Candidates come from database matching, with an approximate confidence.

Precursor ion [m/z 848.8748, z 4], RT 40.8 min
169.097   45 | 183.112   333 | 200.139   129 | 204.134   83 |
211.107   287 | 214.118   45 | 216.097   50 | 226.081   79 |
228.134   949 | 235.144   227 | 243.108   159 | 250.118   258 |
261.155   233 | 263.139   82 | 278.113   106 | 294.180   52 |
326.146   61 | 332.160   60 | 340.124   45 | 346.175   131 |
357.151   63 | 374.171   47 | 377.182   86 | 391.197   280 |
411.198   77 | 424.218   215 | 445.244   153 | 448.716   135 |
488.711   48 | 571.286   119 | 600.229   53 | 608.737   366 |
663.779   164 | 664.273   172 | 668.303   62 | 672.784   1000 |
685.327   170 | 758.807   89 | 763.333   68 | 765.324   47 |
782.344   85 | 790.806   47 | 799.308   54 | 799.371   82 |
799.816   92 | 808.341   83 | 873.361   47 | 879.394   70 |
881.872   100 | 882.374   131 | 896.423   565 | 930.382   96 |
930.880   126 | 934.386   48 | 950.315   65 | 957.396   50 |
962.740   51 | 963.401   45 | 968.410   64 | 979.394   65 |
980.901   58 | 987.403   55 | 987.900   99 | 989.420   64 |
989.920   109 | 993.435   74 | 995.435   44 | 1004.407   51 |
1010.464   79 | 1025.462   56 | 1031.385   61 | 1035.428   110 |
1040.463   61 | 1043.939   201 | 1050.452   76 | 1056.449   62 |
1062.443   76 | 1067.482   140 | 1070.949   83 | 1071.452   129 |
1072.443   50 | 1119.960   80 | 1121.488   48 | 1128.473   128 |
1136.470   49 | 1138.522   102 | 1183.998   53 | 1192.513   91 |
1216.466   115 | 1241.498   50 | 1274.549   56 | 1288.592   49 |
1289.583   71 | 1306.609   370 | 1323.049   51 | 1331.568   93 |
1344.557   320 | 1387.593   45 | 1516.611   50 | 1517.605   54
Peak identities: y2 +GK (204.13) | y3 +G (261.16) | y4 +Y (424.22) | y5 +F (571.29) | y6 +N (685.33) | y7 +N (799.37) | y8 +P (896.42) | y8^2 (448.72) | y9 +N (1010.46) | y10 +G (1067.48) | y11 +A (1138.52) | y13 +PA (1306.61) | y15 +GD[Cation:Ca] (1516.61) | y15^2 (758.81) | y16^2 +V (808.34) | y17^2 +F (881.87) | y19^2 +SQ (989.42) | y20^2 +Y (1070.95) | y21^2 +D (1128.47) | y22^2 +K (1192.51) | y26^3 (968.41) | b2 +LN (228.13) | b3 +Y (391.20) | b17^2 (1043.94) | y6-17 (668.30) | y7-17 (782.34) | y8-17 (879.39) | y9-17 (993.44) | y10-17 (1050.45) | y11-17 (1121.49) | y13-17 (1289.58) | y17-17^2 (873.36) | y19-17^2 (980.90) | y20-17^2 (1062.44) | y21-17^2 (1119.96) | y22-17^2 (1184.00) | b2-17 (211.11) | b3-17 (374.17) | b17-17^2 (1035.43) | a2 (200.14) | internal PA (169.10) | internal VN (214.12) | internal SQ (216.10) | internal YV-28 (235.14) | internal NQ (243.11) | internal NY-28 (250.12) | internal YV (263.14) | internal NY (278.11) | internal NPN (326.15) | internal NQN (357.15) | internal NYV (377.18) | internal PAAGN (411.20) | y17^2 iso1 (882.37) | y19^2 iso1 (989.92) | y20^2 iso1 (1071.45) | y15 iso1 (1517.61)
Likeliest peptide: LNYVNQNYKDYSQFVGDPAAGNPNNFYGGK, carrying a calcium ion in place of two protons (+37.947 Da) at an undetermined site 90%
Neutral mass: 3391.470 Da

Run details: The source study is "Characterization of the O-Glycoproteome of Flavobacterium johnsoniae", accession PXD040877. Sample species: Flavobacterium johnsoniae UW101. Recorded for this sample: strain: UW101; extract: SDS-PAGE gel bands, trypsin digest. The protease here was trypsin. Instrument | Orbitrap Fusion Lumos.